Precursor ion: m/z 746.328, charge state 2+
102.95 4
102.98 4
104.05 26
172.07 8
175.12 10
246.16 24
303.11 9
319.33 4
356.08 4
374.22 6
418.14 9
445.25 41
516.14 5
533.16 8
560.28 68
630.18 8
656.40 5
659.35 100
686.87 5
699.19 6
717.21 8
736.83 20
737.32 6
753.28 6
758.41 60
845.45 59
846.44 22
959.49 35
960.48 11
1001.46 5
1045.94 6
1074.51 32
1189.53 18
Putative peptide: MGNDDNSVVDAQAR, near certain, 99%
Formula: C57H94N20O25S
Theoretical neutral mass: 1490.6420 Da
Backbone bonds with an ion: 11 of 13
Taxon: Paracoccus denitrificans
Order not shown by the fragments: M1-N3
Interpreted peaks: 104.05 Imm-M; 172.07 int GN; 175.12 y1; 246.16 y2; 303.11 b3; 374.22 y3; 418.14 b4; 445.25 y4; 516.14 b5-NH3; 533.16 b5; 560.28 y5; 630.18 b6-NH3; 659.35 y6; 717.21 b7-NH3; 737.32 precursor-H2O++; 758.41 y7; 845.45 y8; 959.49 y9; 1074.51 y10; 1189.53 y11

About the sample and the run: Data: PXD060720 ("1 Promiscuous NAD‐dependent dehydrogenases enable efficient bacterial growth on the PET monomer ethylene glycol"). The sample derives from Paracoccus denitrificans SD1. Sample details: material: cells. Digested with trypsin. The spectra come from Orbitrap Exploris 480, and fragmentation was by HCD.